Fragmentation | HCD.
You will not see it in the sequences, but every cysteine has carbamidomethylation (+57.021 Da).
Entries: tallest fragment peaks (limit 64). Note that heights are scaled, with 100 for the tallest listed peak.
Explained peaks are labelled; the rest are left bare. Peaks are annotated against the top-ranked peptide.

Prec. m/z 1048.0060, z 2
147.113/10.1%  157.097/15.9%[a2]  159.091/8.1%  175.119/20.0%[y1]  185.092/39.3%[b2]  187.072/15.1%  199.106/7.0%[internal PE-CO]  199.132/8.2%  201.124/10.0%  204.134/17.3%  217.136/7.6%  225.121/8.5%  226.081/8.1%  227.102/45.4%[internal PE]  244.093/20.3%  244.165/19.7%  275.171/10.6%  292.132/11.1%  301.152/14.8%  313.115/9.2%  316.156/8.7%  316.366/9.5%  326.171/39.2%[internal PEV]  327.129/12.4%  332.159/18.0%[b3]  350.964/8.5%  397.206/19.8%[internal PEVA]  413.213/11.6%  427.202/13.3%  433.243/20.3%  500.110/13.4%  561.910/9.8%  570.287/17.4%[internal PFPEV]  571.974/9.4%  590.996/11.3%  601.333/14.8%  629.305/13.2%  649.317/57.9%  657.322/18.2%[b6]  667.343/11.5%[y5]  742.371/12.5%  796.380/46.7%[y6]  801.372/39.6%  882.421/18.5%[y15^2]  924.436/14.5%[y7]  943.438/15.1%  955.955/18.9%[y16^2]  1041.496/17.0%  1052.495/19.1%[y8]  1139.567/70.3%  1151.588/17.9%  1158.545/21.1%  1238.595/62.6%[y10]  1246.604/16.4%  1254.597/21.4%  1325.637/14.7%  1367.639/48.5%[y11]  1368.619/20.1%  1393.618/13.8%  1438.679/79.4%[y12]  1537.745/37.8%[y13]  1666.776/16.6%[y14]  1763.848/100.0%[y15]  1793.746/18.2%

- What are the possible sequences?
  SPFPEVAESVQQELESYR, near certain

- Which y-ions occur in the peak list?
  y1, y5, y6, y7, y8, y10, y11, y12, y13, y14, y15 and y16.

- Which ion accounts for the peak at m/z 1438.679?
  The annotation at m/z 1438.679 is y12, which stands for the last 12 residues (AESVQQELESYR), charge 1+.

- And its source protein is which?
  Sec1 family domain-containing protein 1 (SCFD1, Q8WVM8), residues 332 to 349.

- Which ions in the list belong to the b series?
  b2, b3 and b6.